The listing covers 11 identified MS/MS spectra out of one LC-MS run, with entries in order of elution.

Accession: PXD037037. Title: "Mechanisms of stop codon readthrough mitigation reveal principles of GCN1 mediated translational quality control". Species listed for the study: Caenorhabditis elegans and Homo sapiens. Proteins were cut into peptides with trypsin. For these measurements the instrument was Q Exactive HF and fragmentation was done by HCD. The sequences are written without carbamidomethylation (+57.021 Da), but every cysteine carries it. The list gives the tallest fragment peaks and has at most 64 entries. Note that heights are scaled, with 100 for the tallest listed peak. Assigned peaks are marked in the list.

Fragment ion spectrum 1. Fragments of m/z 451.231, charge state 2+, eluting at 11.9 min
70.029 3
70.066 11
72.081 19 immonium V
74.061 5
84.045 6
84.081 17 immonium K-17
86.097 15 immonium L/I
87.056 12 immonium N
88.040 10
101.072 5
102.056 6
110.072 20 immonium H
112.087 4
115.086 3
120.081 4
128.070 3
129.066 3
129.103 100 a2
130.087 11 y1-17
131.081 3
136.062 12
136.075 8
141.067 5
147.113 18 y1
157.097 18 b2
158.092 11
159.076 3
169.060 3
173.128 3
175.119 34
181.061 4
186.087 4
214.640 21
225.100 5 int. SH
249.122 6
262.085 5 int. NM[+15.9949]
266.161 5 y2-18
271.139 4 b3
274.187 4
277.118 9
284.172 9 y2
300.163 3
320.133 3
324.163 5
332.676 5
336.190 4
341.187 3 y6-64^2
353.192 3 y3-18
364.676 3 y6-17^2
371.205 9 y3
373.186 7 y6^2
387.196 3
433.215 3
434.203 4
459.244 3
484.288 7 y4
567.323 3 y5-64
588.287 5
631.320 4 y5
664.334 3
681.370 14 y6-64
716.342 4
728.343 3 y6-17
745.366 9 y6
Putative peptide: GVNM[+15.9949]LSHK
Estimated confidence: 99%
PTMs: oxidation on M4
Elemental formula: C37H64N12O12S
Organism: Caenorhabditis elegans

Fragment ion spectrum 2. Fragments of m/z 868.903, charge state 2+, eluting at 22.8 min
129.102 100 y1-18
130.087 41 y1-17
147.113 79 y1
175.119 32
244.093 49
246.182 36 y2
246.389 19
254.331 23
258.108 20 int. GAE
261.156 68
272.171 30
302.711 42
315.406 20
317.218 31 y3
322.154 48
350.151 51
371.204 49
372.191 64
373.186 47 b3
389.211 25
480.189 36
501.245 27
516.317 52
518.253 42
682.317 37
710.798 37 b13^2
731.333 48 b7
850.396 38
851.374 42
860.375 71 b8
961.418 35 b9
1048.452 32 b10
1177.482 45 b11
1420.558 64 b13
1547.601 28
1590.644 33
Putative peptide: RSETGAEETSEQDAVK
Estimated confidence: 99%
PTMs: none
Elemental formula: C68H113N21O32
Organism: Caenorhabditis elegans

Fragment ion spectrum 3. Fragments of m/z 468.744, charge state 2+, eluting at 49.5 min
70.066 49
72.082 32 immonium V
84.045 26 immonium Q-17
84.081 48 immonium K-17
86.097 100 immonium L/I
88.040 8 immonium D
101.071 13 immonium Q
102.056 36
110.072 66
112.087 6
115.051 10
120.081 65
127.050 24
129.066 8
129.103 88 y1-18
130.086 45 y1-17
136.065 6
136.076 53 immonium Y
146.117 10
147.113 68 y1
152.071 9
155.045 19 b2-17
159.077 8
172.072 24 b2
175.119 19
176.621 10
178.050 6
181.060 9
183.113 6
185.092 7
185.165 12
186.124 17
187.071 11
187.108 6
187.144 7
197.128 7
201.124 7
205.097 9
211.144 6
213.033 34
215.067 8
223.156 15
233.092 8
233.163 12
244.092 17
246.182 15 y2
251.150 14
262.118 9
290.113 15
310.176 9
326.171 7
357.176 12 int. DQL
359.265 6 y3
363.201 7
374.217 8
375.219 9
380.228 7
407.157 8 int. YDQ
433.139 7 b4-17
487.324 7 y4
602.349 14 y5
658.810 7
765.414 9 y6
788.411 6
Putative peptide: GNYDQLVK
Estimated confidence: 99%
PTMs: none
Elemental formula: C41H65N11O14
Organism: Caenorhabditis elegans

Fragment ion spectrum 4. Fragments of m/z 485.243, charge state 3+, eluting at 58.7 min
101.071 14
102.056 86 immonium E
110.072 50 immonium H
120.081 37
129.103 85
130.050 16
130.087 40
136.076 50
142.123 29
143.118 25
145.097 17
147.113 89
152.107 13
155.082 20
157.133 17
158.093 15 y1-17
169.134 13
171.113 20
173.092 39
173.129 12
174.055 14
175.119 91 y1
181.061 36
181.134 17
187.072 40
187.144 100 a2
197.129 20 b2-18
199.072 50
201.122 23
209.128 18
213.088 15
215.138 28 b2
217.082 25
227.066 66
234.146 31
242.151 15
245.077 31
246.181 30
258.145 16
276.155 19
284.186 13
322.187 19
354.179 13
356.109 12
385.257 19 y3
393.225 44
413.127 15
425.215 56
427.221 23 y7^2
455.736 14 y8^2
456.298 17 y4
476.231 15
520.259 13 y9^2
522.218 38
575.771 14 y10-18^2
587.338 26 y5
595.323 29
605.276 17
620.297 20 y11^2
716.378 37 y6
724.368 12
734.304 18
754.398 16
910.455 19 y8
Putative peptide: LTAEEGHEMAPLR
Estimated confidence: 99%
PTMs: none
Elemental formula: C61H100N18O21S
Organism: Caenorhabditis elegans

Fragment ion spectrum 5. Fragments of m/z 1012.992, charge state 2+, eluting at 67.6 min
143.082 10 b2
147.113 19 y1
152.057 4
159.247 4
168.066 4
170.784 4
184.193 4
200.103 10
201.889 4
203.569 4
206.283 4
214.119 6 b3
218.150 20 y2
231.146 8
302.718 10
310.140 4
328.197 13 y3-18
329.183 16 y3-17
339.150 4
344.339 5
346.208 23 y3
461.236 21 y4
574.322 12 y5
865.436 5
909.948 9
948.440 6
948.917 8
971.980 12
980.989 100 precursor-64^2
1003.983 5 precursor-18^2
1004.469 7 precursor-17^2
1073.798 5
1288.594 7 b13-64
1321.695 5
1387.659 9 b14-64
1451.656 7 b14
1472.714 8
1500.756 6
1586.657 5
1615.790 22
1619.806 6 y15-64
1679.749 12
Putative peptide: AAAQGM[+15.9949]GTFSREEVLDQAK
Estimated confidence: 90%
PTMs: oxidation on M6
Elemental formula: C84H137N25O31S
Organism: Caenorhabditis elegans

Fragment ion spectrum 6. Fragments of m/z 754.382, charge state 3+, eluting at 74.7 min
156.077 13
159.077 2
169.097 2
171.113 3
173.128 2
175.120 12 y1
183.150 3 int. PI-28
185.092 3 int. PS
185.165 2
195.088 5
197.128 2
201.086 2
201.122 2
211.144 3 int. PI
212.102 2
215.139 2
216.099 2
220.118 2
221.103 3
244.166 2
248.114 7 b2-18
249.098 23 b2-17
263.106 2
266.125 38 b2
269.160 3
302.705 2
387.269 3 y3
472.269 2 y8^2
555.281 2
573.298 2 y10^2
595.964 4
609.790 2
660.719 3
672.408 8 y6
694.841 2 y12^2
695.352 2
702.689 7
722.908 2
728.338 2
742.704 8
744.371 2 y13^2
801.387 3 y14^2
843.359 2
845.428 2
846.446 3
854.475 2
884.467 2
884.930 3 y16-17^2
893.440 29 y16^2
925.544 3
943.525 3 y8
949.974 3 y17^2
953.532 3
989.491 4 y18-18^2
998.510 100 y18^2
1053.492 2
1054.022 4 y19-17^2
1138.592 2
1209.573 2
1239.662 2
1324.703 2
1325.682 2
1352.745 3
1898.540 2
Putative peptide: HQPIPSNVNESDRDGVELVR
Estimated confidence: 99%
PTMs: none
Elemental formula: C94H153N31O34
Organism: Caenorhabditis elegans

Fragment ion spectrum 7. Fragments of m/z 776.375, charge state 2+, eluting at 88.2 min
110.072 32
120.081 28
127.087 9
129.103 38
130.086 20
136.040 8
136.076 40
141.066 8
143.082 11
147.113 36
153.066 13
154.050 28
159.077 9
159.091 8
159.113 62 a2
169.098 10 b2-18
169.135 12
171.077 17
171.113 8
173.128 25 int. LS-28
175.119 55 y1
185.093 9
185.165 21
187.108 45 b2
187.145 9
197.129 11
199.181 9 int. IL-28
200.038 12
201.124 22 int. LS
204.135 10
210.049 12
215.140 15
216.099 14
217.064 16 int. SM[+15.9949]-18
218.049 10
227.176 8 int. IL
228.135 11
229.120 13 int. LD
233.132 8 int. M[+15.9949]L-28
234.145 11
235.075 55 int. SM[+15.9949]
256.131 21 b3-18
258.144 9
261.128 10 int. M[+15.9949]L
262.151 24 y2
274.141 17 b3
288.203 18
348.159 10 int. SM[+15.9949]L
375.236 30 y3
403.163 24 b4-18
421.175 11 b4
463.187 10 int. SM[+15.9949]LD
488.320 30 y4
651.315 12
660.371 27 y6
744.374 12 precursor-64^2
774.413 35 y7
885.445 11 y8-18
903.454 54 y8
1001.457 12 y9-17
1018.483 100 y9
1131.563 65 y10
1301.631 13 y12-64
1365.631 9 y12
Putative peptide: SVSM[+15.9949]LDENGDILSR
Estimated confidence: 99%
PTMs: oxidation on M4
Elemental formula: C62H106N18O26S
Organism: Caenorhabditis elegans

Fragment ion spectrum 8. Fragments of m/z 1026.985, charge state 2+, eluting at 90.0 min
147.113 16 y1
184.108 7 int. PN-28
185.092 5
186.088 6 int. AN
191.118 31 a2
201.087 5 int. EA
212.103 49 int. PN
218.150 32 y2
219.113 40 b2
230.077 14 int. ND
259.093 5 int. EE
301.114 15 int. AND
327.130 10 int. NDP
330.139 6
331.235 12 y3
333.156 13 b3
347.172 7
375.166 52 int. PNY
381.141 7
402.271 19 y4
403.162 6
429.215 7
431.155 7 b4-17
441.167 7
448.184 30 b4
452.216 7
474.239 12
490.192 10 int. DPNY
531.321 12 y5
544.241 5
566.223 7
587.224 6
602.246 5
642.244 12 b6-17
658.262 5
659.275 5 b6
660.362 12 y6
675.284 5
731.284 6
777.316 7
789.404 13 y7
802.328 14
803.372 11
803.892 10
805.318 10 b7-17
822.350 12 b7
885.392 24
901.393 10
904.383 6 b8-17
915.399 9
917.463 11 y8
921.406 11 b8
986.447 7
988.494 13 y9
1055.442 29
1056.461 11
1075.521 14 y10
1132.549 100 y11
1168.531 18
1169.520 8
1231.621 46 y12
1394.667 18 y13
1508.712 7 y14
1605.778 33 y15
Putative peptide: FANDPNYVGSAQEEEAIAK
Estimated confidence: 99%
PTMs: none
Elemental formula: C89H133N23O33
Organism: Caenorhabditis elegans

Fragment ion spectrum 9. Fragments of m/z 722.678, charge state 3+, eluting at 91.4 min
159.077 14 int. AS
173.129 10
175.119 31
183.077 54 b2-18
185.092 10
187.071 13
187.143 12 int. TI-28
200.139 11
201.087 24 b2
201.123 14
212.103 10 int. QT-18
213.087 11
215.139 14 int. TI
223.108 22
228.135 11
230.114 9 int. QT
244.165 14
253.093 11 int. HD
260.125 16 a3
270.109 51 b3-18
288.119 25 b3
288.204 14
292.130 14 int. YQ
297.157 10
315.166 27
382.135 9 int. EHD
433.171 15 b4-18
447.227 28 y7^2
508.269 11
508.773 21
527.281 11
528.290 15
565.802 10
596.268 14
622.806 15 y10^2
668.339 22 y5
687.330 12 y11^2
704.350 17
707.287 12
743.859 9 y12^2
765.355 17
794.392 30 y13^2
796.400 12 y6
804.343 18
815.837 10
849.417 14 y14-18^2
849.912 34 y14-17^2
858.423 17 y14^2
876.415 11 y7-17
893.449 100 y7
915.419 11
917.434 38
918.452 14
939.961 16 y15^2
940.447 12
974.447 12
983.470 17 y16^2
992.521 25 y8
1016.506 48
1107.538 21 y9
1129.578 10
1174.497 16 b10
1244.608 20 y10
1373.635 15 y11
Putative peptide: [+42.0106]-SASYQTIEHDVPQSYRDK
Estimated confidence: 99%
PTMs: acetylation on the N-terminus
Elemental formula: C93H140N26O34
Organism: Caenorhabditis elegans

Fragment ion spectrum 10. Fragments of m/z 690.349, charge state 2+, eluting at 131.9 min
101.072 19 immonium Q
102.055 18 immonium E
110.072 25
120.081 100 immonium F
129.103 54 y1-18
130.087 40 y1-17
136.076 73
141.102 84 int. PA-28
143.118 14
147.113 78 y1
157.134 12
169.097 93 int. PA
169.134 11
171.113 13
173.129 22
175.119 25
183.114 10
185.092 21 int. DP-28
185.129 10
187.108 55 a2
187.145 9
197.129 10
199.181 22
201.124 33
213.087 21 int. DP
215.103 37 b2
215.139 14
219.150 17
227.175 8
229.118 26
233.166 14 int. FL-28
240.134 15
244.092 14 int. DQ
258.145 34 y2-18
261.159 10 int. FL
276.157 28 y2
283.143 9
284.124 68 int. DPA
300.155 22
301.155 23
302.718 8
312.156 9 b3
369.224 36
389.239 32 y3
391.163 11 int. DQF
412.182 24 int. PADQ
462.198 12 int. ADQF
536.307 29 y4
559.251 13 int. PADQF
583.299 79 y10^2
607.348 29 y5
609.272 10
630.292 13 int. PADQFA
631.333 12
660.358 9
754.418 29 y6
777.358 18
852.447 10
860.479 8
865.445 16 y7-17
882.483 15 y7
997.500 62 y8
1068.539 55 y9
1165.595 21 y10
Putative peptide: VDPADQFAFLEK
Estimated confidence: 99%
PTMs: none
Elemental formula: C64H94N14O20
Organism: Caenorhabditis elegans

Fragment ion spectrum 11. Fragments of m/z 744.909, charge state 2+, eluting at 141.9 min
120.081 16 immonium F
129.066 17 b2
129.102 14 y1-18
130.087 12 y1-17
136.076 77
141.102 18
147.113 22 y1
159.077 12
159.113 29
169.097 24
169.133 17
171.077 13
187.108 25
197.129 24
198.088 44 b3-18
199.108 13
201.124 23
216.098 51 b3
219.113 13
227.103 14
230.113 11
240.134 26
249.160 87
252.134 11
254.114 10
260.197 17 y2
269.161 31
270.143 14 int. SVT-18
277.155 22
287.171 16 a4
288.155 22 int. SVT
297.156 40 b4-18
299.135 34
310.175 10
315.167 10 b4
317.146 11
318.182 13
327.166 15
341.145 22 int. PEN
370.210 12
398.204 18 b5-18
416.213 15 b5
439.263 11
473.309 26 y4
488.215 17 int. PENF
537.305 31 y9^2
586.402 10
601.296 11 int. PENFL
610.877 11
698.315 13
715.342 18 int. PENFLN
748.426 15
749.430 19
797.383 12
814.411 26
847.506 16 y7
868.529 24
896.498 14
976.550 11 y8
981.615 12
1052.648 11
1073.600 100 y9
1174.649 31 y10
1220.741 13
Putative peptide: GASVTPENFLNVLK
Estimated confidence: 99%
PTMs: none
Elemental formula: C67H109N17O21
Organism: Caenorhabditis elegans